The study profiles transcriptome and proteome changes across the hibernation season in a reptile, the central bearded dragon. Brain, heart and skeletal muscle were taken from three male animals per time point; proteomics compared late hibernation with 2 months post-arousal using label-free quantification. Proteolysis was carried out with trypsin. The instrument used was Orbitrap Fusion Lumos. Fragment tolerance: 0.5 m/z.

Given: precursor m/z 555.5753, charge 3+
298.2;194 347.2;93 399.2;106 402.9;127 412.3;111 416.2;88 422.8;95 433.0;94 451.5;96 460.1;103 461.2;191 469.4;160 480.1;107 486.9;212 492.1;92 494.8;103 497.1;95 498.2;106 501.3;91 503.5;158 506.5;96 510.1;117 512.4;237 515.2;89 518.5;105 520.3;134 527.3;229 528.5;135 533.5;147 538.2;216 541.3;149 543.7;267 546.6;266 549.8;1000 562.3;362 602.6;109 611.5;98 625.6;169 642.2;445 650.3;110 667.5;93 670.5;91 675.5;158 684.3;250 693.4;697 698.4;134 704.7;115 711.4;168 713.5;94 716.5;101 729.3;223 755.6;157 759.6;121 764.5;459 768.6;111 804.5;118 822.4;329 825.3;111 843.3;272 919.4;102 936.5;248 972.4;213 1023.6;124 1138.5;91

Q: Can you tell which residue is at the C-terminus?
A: K = lysine.

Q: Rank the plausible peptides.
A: HC(+57.02)TQDSNEMTRTGK (firm)

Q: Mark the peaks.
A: precursor-H2O(3+) = 549.8, y6 = 693.4, y13(2+) = 764.5, b5 = 642.2, y5 = 562.3, y7 = 822.4, b7 = 843.3, y12(2+) = 684.3, y8 = 936.5, y9(2+) = 512.4, b4 = 527.3, b6 = 729.3, b8 = 972.4, b8(2+) = 486.9, b2 = 298.2, y4 = 461.2, y9 = 1023.6, b7-H2O = 825.3, b3 = 399.2, y6(2+) = 347.2, y10 = 1138.5

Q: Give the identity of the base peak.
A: The ion precursor-H2O(3+) accounts for m/z 549.8: the whole peptide after loss of water.

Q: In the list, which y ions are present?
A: y4, y5, y6, y7, y8, y9, y10, y12 and y13.

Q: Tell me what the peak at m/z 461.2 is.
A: m/z 461.2 is y4: the last 4 residues (RTGK), charge 1+.

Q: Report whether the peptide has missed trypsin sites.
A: Missed cleavage count: 1; located after R11.